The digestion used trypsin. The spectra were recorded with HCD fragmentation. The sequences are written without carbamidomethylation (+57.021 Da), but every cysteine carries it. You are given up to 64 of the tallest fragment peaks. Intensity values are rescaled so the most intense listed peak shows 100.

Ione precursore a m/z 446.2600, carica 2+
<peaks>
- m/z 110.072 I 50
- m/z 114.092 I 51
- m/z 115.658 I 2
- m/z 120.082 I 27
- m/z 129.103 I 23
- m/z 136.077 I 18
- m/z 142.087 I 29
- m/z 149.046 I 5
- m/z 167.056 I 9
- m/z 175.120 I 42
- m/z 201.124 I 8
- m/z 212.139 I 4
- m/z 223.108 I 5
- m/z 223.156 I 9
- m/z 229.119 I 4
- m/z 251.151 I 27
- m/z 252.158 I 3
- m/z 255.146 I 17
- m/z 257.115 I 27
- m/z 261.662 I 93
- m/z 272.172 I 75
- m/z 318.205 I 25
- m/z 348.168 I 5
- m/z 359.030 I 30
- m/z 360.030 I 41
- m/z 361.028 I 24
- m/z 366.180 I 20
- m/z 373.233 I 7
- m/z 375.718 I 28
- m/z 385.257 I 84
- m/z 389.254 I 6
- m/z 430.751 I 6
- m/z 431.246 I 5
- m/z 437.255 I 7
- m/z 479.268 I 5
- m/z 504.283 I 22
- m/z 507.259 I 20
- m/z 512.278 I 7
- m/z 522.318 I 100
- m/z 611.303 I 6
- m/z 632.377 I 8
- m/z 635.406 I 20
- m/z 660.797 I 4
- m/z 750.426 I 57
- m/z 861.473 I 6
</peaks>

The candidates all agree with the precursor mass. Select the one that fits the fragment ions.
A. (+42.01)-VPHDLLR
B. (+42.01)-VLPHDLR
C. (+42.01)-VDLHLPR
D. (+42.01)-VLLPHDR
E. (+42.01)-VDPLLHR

Answer: C, (+42.01)-VDLHLPR. Matched fragment ions of the b and y series: 4 for A, 4 for B, 12 for C, 4 for D and 7 for E.

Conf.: strong
Fragment annotation:
| m/z | ion |
|---|---|
| 110.072 | immonium H |
| 114.092 | a1 |
| 142.087 | b1 |
| 175.120 | y1 |
| 223.156 | internal LH-28 |
| 229.119 | a2 |
| 251.151 | internal LH |
| 255.146 | y2-17 |
| 257.115 | b2 |
| 261.662 | y4^2 |
| 272.172 | y2 |
| 318.205 | y5^2 |
| 366.180 | internal DLH |
| 375.718 | y6^2 |
| 385.257 | y3 |
| 437.255 | parent-18^2 |
| 507.259 | b4 |
| 522.318 | y4 |
| 635.406 | y5 |
| 750.426 | y6 |